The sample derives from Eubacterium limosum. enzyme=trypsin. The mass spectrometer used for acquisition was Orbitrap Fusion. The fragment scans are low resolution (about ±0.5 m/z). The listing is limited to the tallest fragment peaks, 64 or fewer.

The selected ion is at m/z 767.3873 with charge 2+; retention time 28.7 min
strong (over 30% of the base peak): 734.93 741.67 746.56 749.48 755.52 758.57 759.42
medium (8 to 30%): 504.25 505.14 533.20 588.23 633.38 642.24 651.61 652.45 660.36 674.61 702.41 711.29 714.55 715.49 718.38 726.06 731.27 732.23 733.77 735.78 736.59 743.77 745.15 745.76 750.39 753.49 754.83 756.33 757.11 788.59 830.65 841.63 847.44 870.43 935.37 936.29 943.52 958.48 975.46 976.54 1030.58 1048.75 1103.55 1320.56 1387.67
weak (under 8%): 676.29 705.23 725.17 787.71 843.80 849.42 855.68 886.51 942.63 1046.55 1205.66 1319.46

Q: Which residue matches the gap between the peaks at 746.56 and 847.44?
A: Difference 100.88, in line with threonine (T) (residue mass 101.05).

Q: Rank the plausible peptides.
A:
1. ITDTGAQTLEDEIK: 99%

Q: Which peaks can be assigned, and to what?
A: 504.25: y4; 633.38: y5; 660.36: y12++; 746.56: y6; 758.57: precursor-H2O++; 847.44: y7; 958.48: y8-NH3; 975.46: y8; 1030.58: b10; 1046.55: y9; 1103.55: y10; 1387.67: b13

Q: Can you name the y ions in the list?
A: y4, y5, y6, y7, y8, y9, y10 and y12.

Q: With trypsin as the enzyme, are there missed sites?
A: No.

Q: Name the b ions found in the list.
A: b10 and b13.